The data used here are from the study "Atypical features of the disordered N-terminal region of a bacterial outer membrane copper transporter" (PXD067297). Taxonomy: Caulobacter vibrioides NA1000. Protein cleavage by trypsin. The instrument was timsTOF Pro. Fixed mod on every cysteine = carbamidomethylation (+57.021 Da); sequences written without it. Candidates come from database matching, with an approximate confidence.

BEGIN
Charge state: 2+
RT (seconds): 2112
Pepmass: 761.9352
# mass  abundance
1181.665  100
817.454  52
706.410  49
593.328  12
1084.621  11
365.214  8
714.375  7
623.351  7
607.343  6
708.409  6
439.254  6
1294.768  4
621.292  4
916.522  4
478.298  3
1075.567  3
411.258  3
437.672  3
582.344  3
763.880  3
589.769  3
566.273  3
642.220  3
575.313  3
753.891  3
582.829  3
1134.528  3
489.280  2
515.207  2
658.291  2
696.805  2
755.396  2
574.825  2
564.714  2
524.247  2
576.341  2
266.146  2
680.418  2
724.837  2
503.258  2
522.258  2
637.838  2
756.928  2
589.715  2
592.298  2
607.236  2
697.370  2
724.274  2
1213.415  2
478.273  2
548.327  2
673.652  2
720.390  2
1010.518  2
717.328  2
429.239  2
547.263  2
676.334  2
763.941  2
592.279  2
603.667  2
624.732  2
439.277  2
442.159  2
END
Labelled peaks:
a(4): 411.258
y(4): 429.239
b(4): 439.254
internal PPPPN: 503.258
b(6): 607.343
y(6): 623.351
b(7): 706.410
y(8): 817.454
y(9): 916.522
y(11): 1084.621
y(12): 1181.665
Suggested sequence: IDLPPAVPPPPNAPK
Conf.: near certain, 99%
Elemental formula: C72H115N17O19
Calculated mass: 1521.8555 Da
Intensity explained: 61%
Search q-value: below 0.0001
Source protein: ExbD-family protein (CCNA_00324, A0A0H3C4A4)
Organism: Caulobacter vibrioides
Measured neutral mass: 1521.856 Da
Order not fixed by the main ion series: I1-L3, P5-A6, N12-K15